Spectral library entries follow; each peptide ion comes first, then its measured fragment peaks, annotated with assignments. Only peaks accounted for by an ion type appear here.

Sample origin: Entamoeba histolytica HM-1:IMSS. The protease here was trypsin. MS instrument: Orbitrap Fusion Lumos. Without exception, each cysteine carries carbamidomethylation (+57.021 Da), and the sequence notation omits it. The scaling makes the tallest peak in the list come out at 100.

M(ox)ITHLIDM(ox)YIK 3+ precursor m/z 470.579
(911.491, 21) y7;
(847.497, 18) y7-CH4SO;
(798.407, 27) y6;
(734.408, 32) y6-CH4SO;
(685.322, 44) y5;
(621.324, 48) y5-CH4SO;
(575.301, 14) y9++;
(570.294, 22) y4;
(499.234, 13) b4;
(449.245, 26) precursor-CH4SO+++;
(435.235, 41) b4-CH4SO;
(423.261, 16) y3;
(298.177, 14) b3-CH4SO;
(260.197, 24) y2;
(233.132, 21) a2;
(197.129, 28) b2-CH4SO;
(147.113, 100) y1
Reliability: 99%